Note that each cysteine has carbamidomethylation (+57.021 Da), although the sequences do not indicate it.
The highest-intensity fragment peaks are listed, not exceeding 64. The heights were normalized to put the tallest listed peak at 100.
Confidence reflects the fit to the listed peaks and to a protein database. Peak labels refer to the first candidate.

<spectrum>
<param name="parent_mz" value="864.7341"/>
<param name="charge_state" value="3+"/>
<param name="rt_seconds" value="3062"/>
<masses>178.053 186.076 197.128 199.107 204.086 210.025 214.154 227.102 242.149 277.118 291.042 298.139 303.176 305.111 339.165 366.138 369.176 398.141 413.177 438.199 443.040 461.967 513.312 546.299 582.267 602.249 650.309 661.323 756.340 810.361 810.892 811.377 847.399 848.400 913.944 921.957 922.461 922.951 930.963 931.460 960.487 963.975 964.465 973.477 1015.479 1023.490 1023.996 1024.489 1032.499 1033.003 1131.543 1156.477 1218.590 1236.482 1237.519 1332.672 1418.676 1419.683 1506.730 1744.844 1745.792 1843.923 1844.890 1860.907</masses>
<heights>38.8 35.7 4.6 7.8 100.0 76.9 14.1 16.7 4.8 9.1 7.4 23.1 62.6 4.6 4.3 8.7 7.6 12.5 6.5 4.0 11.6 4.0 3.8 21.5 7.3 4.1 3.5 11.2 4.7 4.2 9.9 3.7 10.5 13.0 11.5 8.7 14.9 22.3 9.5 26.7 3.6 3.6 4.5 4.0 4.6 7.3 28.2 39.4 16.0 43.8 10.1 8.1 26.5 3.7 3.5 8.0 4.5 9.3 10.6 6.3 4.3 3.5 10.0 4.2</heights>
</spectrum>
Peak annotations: y2 +QR = 303.176; y4 +KD = 546.299; y5 +D = 661.323; y6 +W = 847.399; y7 +L = 960.487; y9 +GN = 1131.543; y10 +S = 1218.590; y12 +SI = 1418.676; b2 +QI = 242.149; b3-NH3 = 339.165; a2 = 214.154; HexNAc-H2O = 186.076; HexNAc = 204.086; HexHexNAc = 366.138; Y0 2+ = 930.963; Y1 2+ = 1032.499; Y0 = 1860.907; y6 isotope = 848.400; Y0 2+ isotope = 931.460; Y1 2+ isotope = 1033.003; y12 isotope = 1419.683
Best match: QIN(+730.26)SSISGNLWDKDQR picked at isotope +1 (0.90)
Modified residues: an N-glycan of composition HexNAc2Hex2 on N3 | Formula: C106H171N27O48 | Monoisotopic mass: 2590.1770 Da | Share of listed intensity explained: 48% | Species: Homo sapiens | Neutral mass: 2591.180 Da (M+1 peak) | Residues whose order the peaks leave open: Q1-I2, N3-S4, S5-I6, G8-N9, K13-D14, Q15-R16

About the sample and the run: Material from Homo sapiens was analysed. The sample: run type: pooled QC. Protease: trypsin. Precursors were fragmented using HCD; instrument: Q Exactive Plus.